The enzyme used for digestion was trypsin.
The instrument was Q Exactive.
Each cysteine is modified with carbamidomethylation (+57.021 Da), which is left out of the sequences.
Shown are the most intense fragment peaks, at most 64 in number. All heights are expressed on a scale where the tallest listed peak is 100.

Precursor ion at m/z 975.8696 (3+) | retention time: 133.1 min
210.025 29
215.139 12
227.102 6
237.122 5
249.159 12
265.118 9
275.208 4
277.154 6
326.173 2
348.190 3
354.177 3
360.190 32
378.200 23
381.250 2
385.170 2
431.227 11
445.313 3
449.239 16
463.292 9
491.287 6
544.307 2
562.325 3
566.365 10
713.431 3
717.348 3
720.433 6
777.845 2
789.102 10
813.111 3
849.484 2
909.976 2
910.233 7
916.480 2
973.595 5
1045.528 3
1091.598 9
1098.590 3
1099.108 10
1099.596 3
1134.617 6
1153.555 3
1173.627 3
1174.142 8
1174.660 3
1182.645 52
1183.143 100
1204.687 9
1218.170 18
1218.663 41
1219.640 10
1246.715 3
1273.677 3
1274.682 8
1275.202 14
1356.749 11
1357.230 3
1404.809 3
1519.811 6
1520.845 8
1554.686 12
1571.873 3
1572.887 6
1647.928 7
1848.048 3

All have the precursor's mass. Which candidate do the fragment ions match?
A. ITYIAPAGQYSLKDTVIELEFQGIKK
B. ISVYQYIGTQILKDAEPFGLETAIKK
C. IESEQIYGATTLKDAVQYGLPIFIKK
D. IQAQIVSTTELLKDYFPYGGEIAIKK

A, sequence ITYIAPAGQYSLKDTVIELEFQGIKK. The counts of b and y ions that match are 18 for A, 1 for B, 1 for C and 2 for D.

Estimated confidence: secure, 99%
Fragment assignments:
275.208	y2
445.313	y4
720.433	y6
849.484	y7
1091.598	y9
1204.687	y10
1404.809	y12
1519.811	y13
1647.928	y14
1848.048	y16
1098.590	y19++
1182.645	y21++
1218.170	y22++
1274.682	y23++
215.139	b2
378.200	b3
491.287	b4
562.325	b5
1173.627	y21-H2O++
1174.142	y21-NH3++
360.190	b3-H2O
544.307	b5-H2O
463.292	a4
348.190	internal YIA
354.177	internal PAGQ
449.239	internal TYIA
1183.143	y21++ M+1
1218.663	y22++ M+1